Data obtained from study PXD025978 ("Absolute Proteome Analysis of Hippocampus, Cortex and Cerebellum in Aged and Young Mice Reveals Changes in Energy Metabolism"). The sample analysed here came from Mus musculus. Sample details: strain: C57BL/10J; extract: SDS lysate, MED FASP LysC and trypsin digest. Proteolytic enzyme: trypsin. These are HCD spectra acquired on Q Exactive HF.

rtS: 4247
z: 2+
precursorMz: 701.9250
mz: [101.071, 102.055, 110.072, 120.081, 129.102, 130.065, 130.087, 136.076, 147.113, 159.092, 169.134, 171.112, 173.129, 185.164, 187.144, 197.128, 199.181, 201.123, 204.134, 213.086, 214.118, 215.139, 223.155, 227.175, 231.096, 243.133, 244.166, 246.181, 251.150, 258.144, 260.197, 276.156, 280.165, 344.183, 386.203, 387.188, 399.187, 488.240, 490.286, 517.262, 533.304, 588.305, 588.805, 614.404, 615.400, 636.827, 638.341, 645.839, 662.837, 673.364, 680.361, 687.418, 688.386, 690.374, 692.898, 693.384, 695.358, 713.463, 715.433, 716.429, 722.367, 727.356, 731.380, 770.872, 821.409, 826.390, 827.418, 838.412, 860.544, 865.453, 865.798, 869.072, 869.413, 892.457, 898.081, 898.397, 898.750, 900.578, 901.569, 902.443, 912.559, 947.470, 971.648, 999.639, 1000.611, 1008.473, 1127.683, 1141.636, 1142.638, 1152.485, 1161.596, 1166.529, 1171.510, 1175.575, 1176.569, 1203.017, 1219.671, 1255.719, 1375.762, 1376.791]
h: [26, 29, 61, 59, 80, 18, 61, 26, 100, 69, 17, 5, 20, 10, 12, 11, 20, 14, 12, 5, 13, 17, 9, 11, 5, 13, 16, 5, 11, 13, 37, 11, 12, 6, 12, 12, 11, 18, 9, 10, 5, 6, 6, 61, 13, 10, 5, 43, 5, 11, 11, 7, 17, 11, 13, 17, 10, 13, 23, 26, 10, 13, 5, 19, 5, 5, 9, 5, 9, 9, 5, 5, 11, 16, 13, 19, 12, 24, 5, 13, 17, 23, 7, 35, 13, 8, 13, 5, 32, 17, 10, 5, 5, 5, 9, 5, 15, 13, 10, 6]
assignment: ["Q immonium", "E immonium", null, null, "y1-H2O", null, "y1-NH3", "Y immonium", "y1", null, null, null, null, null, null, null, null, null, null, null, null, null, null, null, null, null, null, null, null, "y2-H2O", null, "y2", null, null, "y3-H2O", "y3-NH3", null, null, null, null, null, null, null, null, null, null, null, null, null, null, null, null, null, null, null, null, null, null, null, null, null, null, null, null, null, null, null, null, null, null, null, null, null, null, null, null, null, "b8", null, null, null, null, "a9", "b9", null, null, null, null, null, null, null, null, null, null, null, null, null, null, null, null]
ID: IALRYVALVQEK
Conf.: 0.90
Formula: C65H111N17O17
Precursor error: +0.8 ppm
Matched intensity: 26%
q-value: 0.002
Protein: Coatomer subunit beta (Copb1, Q9JIF7)
Order taken from the database: I1-L8